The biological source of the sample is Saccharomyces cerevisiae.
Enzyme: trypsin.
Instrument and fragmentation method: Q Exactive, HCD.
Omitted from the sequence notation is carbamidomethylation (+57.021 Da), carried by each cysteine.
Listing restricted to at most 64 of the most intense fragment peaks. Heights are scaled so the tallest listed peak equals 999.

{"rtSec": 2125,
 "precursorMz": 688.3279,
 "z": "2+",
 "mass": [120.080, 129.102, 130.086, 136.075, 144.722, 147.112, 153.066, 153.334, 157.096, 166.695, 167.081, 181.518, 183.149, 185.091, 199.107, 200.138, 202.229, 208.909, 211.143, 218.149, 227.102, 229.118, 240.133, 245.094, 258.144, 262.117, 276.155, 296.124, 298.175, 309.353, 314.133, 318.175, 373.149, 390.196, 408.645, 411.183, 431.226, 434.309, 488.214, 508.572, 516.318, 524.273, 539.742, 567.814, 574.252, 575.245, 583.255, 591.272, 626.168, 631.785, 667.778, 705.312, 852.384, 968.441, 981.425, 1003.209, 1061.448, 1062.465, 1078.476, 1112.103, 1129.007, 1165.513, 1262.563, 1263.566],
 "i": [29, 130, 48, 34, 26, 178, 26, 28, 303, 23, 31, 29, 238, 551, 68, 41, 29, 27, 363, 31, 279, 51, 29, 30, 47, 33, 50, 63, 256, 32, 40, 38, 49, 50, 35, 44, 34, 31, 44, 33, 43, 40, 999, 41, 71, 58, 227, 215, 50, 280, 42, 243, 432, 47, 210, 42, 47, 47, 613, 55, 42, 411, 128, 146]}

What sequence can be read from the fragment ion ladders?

Precursor at m/z 688.3279 and 2+, hence neutral mass 1374.641 Da.

y series, read from the C-terminus, starting from water plus a proton (19.018):
y1 147.112: +128.094 = K
y2 276.155: +129.043 = E
y3 390.196: +114.041 = N
y5 591.272: +201.076 = a mass that would fit N + S
y6 705.312: +114.040 = N
y7 852.384: +147.072 = F
y8 981.425: +129.041 = E
y9 1078.476: +97.051 = P
y10 1165.513: +87.037 = S
y11 1262.563: +97.050 = P
Subtract the last y ion from the whole peptide (MH+): 113.09 = L/I

b series, N-terminal residue first, counted from a proton (1.007):
b2 211.143: +210.136 = a mass that would fit L/I + P
b3 298.175: +87.032 = S
b5 524.273: +226.098 = a mass that would fit E + P

From these steps alone: LPSPEFN<201.076>NEK. L is written for L/I.

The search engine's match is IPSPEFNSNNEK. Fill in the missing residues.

201.076 Da is SN, whose residues add up to 201.075.
Total: 1374.642 Da calculated, 1374.641 Da from the precursor.

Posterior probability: 99%
Fragment annotation: 147.11 (y1); 276.16 (y2); 390.20 (y3); 591.27 (y5); 705.31 (y6); 852.38 (y7); 981.43 (y8); 1078.48 (y9); 539.74 (y9++); 1165.51 (y10); 583.26 (y10++); 1262.56 (y11); 631.79 (y11++); 211.14 (b2); 298.18 (b3); 524.27 (b5); 129.10 (y1-H2O); 130.09 (y1-NH3); 258.14 (y2-H2O); 1061.45 (y9-NH3); 968.44 (b9-H2O); 183.15 (a2); 157.10 (int(PS-CO)); 167.08 (int(PS-H2O)); 185.09 (int(PS)); 199.11 (int(PE-CO)); 227.10 (int(PE)); 262.12 (int(FN)); 296.12 (int(SPE-H2O)); 314.13 (int(SPE)); 411.18 (int(PSPE)); 488.21 (int(PEFN)); 575.25 (int(PEFNS)); 120.08 (immonium F); 1263.57 (y11 13C)